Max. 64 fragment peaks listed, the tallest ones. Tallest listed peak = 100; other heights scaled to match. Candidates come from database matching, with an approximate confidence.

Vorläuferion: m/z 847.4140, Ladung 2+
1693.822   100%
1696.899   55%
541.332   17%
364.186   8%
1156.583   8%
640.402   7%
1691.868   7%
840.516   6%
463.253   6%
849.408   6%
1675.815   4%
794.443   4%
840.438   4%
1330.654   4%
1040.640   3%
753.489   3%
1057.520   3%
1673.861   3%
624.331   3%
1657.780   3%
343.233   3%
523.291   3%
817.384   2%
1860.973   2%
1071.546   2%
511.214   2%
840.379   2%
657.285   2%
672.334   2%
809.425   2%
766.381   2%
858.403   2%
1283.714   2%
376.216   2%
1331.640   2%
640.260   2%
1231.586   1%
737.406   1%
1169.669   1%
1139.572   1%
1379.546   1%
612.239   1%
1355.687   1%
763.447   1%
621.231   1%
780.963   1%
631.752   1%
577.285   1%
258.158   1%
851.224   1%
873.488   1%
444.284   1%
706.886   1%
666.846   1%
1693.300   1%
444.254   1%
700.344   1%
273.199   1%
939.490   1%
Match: YK(+72.02)VC(+57.02)NYGLTFTQK 40%; other 60%
Assigned peaks:
  1693.822 precursor
  364.186 b2
  463.253 b3
  794.443 y7
  1330.654 y11
  624.331 y5
  523.291 y4
  1071.546 y9
  376.216 y3
  1231.586 y10
  737.406 y6
  939.490 y8-18

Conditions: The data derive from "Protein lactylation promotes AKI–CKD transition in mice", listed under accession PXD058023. Species: Mus musculus. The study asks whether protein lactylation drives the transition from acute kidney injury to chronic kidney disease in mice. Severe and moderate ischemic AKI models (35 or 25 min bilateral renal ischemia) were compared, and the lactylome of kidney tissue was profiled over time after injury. Sample conditions: material: kidney. The proteins had been digested by trypsin. Spectra from timsTOF Pro. Fragment m/z values are singly charged equivalents where a charge could be assigned, and as recorded otherwise.